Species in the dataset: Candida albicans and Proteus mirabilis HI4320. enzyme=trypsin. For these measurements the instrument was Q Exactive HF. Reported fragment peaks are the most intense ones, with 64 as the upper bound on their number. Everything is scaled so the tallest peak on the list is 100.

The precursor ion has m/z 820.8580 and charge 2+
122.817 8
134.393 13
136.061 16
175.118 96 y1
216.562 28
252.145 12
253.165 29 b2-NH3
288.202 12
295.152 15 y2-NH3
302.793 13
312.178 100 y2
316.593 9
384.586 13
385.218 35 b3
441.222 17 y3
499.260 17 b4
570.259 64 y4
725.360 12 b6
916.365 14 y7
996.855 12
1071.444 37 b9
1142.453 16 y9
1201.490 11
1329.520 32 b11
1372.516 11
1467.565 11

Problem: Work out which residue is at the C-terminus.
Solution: It is arginine (R).

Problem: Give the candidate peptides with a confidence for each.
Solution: LRDNPEC[Carbamidomethyl]ADEEHR, firm

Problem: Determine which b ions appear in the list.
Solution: b3, b4, b6, b9 and b11.

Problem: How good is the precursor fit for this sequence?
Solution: The deviation from the calculated m/z of 820.8577 is +0.3 ppm.

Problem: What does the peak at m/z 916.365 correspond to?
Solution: At m/z 916.365: y7, corresponding to the last 7 residues (CADEEHR), charge 1+.

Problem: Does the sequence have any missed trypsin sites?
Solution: The count is 1, after R2.